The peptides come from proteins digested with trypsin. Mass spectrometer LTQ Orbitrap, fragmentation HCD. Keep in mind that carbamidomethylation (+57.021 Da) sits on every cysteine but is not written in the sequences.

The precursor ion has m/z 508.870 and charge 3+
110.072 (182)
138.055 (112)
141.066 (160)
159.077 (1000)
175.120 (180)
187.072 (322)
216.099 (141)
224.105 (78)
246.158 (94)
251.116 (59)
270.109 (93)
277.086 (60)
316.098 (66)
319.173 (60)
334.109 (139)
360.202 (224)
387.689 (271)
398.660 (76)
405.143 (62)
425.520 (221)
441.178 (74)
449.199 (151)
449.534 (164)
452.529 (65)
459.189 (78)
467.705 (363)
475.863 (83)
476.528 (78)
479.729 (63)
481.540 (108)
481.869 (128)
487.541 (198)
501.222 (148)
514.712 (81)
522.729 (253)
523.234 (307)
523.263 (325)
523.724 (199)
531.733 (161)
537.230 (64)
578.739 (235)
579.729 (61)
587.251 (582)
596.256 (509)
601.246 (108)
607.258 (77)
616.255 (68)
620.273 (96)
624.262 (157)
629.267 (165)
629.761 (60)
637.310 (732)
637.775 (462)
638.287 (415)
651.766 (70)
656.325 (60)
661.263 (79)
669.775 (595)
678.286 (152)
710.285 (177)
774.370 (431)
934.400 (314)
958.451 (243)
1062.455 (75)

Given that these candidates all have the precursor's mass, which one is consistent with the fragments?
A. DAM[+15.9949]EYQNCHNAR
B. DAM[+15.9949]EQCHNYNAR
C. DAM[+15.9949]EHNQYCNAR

B: DAM[+15.9949]EQCHNYNAR. The b and y ion matches total 9 for A, 15 for B and 9 for C.

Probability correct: 0.99
Marked peaks:
- 159.077: a2
- 637.310: y5
- 669.775: y10++
- 587.251: y9-H2O++
- 596.256: y9++
- 637.775: y10-CH4SO++
- 774.370: y6
- 467.705: y7++
- 523.263: y4
- 187.072: b2
- 934.400: y7
- 387.689: y6++
- 360.202: y3
- 487.541: precursor-CH4SO+++
- 110.072: imm H
- 175.120: y1
- 531.733: y8++
- 334.109: b3
- 246.158: y2
- 270.109: b3-CH4SO
- 661.263: y10-NH3++
- 459.189: y7-NH3++
- 1062.455: y8
- 316.098: b3-H2O
- 405.143: M[+15.9949]EQ internal
- 277.086: M[+15.9949]E internal